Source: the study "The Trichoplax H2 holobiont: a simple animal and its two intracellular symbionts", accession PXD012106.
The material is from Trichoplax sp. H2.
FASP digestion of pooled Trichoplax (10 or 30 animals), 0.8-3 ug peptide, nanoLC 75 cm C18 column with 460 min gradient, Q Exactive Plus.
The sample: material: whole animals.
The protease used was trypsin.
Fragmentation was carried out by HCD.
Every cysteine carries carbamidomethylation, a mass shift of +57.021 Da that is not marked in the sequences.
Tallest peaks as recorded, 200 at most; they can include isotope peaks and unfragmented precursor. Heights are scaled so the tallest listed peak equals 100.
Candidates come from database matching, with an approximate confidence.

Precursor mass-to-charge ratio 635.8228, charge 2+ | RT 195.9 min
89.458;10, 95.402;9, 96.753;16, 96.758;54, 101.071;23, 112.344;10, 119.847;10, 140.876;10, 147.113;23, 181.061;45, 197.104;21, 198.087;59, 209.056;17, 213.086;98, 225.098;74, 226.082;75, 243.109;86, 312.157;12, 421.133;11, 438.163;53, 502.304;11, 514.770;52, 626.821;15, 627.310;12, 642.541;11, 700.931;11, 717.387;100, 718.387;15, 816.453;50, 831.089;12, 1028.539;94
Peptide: QNPDVGTGANAVK (0.90)
Modifications: none; Chemical formula: C52H87N17O20; Calculated monoisotopic mass: 1269.6313 Da; Mass error: -0.2 ppm; Bonds covered: 5 of 12; Protein: Aminopeptidase (TRIADDRAFT_20166, B3RHX4); Location: 853-865; Residues whose order the peaks leave open: Q1-N2, P3-D4, G6-G8, A9-V12
Labelled peaks: a1 (101.071) | y1 (147.113) | int PD (213.086) | b2-H2O (225.098) | b2-NH3 (226.082) | b2 (243.109) | int PDV (312.157) | b4-NH3 (438.163) | y5 (502.304) | y11 2+ (514.770) | precursor-H2O 2+ (626.821) | precursor-NH3 2+ (627.310) | y8 (717.387) | y8 13C (718.387) | y9 (816.453) | y11 (1028.539)